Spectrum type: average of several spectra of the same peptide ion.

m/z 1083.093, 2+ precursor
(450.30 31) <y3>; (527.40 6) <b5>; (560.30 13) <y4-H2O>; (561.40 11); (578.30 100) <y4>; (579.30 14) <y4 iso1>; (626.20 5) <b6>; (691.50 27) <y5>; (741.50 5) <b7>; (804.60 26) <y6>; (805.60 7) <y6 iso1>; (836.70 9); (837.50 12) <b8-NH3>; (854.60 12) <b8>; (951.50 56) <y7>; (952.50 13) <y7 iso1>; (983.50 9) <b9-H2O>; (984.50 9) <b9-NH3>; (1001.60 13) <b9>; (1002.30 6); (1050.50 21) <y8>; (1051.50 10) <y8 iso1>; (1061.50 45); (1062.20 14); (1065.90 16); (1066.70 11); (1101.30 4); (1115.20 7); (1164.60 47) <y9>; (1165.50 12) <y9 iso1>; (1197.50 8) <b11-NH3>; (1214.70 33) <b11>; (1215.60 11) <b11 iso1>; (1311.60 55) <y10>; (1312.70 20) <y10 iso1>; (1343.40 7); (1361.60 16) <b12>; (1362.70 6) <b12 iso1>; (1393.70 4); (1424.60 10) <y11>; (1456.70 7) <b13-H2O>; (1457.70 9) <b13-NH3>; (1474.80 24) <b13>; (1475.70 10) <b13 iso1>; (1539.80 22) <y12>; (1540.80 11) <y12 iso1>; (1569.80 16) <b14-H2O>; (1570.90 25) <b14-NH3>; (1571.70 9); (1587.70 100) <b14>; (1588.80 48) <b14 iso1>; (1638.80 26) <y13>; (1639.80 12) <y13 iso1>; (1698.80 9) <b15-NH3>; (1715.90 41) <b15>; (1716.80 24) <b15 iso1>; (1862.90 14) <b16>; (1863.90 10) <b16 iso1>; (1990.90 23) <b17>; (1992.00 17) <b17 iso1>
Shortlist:
1. IVNSIVDIFNVM[+15.9949]LIQFQR	firm, 99%
Elemental formula: C99H161N25O27S
Calculated monoisotopic mass: 2164.1714 Da
Backbone bonds with an ion: 13 of 17
Protein's organism: Schizosaccharomyces pombe

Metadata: This one is from Schizosaccharomyces pombe. The data were collected using CID fragmentation. Low-resolution MS/MS; allow 0.5 m/z on fragment masses.